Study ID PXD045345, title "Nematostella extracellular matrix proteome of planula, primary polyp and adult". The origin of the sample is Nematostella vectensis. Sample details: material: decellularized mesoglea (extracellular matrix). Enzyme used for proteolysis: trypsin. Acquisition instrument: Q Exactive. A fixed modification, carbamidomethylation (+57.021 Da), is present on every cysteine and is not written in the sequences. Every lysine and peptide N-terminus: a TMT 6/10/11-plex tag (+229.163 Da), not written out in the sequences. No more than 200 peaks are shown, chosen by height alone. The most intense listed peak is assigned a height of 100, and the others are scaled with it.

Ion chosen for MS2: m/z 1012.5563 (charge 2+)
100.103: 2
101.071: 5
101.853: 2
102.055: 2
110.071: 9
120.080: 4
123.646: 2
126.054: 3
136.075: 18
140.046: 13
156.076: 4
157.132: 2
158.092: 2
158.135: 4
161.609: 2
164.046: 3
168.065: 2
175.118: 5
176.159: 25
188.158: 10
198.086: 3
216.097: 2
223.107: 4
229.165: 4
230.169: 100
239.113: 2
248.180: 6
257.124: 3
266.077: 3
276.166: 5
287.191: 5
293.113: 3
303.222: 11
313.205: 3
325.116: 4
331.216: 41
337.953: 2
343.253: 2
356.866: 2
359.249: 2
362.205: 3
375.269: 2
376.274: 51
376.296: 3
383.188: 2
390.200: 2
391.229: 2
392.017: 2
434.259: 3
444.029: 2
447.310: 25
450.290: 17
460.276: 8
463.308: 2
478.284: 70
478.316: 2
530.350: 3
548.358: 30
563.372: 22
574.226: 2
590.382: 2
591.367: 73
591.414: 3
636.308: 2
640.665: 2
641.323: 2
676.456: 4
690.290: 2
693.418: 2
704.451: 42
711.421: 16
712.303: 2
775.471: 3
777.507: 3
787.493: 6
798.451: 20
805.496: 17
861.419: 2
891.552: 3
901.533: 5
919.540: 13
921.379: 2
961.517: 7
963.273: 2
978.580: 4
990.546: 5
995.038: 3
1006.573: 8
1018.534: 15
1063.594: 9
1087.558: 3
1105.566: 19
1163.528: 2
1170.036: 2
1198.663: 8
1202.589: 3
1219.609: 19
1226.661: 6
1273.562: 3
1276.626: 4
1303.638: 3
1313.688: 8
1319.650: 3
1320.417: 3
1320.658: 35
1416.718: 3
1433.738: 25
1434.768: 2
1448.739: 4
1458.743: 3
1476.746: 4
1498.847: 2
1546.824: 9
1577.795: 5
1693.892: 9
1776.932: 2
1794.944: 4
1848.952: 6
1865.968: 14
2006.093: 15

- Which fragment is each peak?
  y_1 +K (376.274), y_2 +A (447.310), y_3 +T (548.358), y_4 +Y (711.421), y_5 +S (798.451), y_6 +Y (961.517), y_7 +G (1018.534), y_8 +S (1105.566), y_9 +N (1219.609), y_10 +T (1320.658), y_11 +L (1433.738), y_12 +I (1546.824), y_13 +F (1693.892), b_1 +T (331.216), b_2 +F (478.284), b_3 +I (591.367), b_4 +L (704.451), b_5 +T (805.496), b_6 +N (919.540), b_7 +S (1006.573), b_8 +G (1063.594), b_9 +Y (1226.661), b_10 +S (1313.688), b_11 +Y (1476.746), b_12 +T (1577.795), y_1-NH3 (359.249), y_3-H2O (530.350), y_8-H2O (1087.558), y_9-NH3 (1202.589), y_10-NH3 (1303.638), y_11-NH3 (1416.718), b_2-H2O (460.276), b_5-H2O (787.493), b_6-H2O (901.533), b_11-H2O (1458.743), a_1 (303.222), a_2 (450.290), a_3 (563.372), a_4 (676.456), a_5 (777.507), a_7 (978.580), a_9 (1198.663), int TN-H2O (198.086), int TN (216.097), imm F (120.080), imm Y (136.075), intact tag (230.169)

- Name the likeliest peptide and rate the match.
  TFILTNSGYSYTAK
Probability correct: 99%

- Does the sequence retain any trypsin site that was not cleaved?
  No, none.

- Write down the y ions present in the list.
  y1, y2, y3, y4, y5, y6, y7, y8, y9, y10, y11, y12 and y13.

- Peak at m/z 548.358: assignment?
  The ion observed at m/z 548.358 is y_3. It represents the last 3 residues (TAK), charge 1+.

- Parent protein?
  Cytosolic purine 5'-nucleotidase (NEMVEDRAFT_v1g179376, A7RLG5), residues 238 to 251.